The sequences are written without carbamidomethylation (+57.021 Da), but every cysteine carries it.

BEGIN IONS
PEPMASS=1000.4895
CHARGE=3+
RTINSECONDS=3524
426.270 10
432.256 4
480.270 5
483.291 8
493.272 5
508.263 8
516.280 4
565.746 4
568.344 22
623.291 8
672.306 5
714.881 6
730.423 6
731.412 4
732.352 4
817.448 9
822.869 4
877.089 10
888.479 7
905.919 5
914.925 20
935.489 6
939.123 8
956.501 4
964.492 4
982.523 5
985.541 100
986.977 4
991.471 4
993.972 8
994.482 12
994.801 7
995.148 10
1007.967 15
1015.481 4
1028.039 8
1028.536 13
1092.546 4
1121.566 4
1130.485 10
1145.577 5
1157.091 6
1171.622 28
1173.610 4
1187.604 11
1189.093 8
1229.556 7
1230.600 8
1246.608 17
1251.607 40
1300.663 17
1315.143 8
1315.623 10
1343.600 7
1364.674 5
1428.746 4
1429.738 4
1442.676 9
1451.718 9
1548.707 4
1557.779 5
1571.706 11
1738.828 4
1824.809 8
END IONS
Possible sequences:
1. LAWHDSGTFDVNVEKEWPASGGAIGSIR (confidence 99%)
Molecular formula: C134H199N37O42
Calculated mass: 2998.4573 Da
Bonds covered: 18 of 27
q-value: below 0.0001
Neutral mass: 2998.447 Da
Residues the ladder does not order: L1-A2, G7-F9, G21-I24, G25-R28
Matched peaks:
y11	985.541
y12	1171.622
b16²⁺	914.925
y13	1300.663
y24²⁺	1246.608
b17²⁺	1007.967
precursor-H2O³⁺	994.482
b14	1571.706
b10	1130.485
y25³⁺	877.089
b13	1442.676
y9	817.448
y23²⁺	1189.093
y25²⁺	1315.143
b5	623.291
b4	508.263
y26³⁺	939.123
y10	888.479
b11	1229.556
precursor-NH3³⁺	994.801
b12	1343.600
y18²⁺	935.489
y8	730.423
y14²⁺	714.881
a4	480.270
y11²⁺	493.272
b16-H2O²⁺	905.919
b12²⁺	672.306
y22²⁺	1145.577
y15	1557.779
y14+i	1429.738
y14	1428.746
b9	1015.481
y4	432.256
b10²⁺	565.746
Further peaks fit a co-eluting peptide: YVASESLPFM(+15.99)EYPPNLK (2+), giving y5 568.344, y6 731.412, y10 1251.607, y12 1451.718, y15 1738.828

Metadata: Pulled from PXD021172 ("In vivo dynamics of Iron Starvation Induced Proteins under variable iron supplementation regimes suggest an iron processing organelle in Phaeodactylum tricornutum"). The sample derives from Phaeodactylum tricornutum. Experimental condition: material: cells. Proteins were subjected to digestion with trypsin. The spectra were recorded on Q Exactive Plus.